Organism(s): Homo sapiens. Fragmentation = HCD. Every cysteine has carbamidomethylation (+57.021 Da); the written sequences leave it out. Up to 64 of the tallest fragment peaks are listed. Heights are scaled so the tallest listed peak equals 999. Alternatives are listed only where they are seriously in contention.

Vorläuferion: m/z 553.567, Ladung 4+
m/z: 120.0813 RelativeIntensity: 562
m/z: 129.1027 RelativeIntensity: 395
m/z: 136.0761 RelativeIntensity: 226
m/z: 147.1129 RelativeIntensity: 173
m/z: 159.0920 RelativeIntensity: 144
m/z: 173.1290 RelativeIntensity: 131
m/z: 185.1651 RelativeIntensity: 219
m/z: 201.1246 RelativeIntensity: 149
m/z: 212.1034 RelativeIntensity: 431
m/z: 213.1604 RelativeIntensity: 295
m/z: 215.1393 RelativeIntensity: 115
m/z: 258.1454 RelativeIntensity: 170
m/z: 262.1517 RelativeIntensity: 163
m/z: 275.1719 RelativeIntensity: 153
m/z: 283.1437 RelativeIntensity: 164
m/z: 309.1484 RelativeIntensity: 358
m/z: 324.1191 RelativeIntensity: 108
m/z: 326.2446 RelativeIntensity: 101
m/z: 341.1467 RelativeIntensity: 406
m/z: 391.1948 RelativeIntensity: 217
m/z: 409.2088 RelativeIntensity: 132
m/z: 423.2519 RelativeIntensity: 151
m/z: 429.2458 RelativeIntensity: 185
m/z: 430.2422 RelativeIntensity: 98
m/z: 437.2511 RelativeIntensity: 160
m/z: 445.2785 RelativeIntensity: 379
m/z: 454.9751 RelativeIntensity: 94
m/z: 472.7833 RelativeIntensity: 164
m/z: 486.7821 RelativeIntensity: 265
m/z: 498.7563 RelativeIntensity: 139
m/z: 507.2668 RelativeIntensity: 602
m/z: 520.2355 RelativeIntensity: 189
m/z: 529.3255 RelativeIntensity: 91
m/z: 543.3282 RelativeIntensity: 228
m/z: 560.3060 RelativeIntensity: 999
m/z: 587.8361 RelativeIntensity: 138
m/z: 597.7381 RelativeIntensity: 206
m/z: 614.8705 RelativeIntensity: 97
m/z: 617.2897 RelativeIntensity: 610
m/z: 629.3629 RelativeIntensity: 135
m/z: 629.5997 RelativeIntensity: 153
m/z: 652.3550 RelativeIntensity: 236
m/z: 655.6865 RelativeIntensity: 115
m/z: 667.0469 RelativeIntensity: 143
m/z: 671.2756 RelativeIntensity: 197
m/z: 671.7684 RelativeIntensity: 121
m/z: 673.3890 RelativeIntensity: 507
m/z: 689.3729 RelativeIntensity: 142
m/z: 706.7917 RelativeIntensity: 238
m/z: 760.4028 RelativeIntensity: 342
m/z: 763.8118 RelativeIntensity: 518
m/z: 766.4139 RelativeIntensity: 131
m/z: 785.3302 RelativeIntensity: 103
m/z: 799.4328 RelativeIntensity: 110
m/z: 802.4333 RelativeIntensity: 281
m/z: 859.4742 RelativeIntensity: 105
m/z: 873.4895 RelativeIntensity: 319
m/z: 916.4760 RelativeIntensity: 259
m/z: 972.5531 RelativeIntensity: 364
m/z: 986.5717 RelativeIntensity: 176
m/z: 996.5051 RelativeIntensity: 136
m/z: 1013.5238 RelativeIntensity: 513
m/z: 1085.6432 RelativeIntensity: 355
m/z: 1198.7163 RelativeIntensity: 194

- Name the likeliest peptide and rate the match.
  KGKDLSMIVLLPNEIDGLQK (very high, 99%)

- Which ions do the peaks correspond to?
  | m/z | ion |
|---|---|
| 129.1027 | y1-H2O |
| 147.1129 | y1 |
| 173.1290 | LS-CO internal |
| 185.1651 | IV-CO internal |
| 201.1246 | LS internal |
| 212.1034 | PN internal |
| 213.1604 | IV internal |
| 258.1454 | y2-NH3 |
| 275.1719 | y2 |
| 326.2446 | IVL internal |
| 341.1467 | PNE internal |
| 429.2458 | b4 |
| 437.2511 | b8++ |
| 445.2785 | y4 |
| 486.7821 | b9++ |
| 498.7563 | y9-NH3++ |
| 507.2668 | y9++ |
| 543.3282 | b10++ |
| 560.3060 | y5 |
| 629.3629 | b6 |
| 673.3890 | y6 |
| 760.4028 | b7 |
| 802.4333 | y7 |
| 873.4895 | b8 |
| 916.4760 | y8 |
| 972.5531 | b9 |
| 996.5051 | y9-NH3 |
| 1013.5238 | y9 |
| 1085.6432 | b10 |
| 1198.7163 | b11 |

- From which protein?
  Serpin B3 (SERPINB3, P29508), residues 237 to 256; the same sequence is also encoded elsewhere (other genes: 1).

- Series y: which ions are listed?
  y1, y2, y4, y5, y6, y7, y8 and y9.